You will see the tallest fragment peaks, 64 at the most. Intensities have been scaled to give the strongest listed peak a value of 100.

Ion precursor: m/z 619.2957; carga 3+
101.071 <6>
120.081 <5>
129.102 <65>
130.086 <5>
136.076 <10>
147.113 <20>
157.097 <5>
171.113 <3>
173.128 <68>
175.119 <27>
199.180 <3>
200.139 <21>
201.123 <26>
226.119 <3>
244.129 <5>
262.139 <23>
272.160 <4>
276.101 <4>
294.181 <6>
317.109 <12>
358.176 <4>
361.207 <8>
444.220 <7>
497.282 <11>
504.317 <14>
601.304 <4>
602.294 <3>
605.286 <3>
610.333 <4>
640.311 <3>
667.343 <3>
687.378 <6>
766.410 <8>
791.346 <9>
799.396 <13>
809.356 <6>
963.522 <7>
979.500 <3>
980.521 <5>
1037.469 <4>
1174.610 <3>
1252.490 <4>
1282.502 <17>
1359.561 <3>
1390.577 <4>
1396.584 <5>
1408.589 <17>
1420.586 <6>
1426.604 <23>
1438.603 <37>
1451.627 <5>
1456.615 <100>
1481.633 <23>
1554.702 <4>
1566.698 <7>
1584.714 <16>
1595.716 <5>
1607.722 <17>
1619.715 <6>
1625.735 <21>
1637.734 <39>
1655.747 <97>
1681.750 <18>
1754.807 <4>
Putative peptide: no peptide assigned

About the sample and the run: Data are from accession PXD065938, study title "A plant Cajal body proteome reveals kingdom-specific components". The sample derives from Nicotiana benthamiana. Formaldehyde-fixed leaves; FANS then FAPS of CoilinA-GFP particles, ultracentrifugation; or TurboID biotin labelling with streptavidin enrichment. SDS-PAGE in-gel digestion, C18 StageTips; nanoLC-MS/MS on Exploris 480 (top20 HCD) or Q Exactive HF (top7). Conditions of this sample: material: leaf nuclear fractions and isolated Cajal bodies; extract: fluorescence-activated sorted nuclei and particles, crosslink reversed; method: label-free, Orbitrap Exploris 480, top20 HCD; pooled peak list. Proteins were digested with trypsin. The peak lists were processed by MaxQuant, which moves fragments of known charge to their 1+ m/z.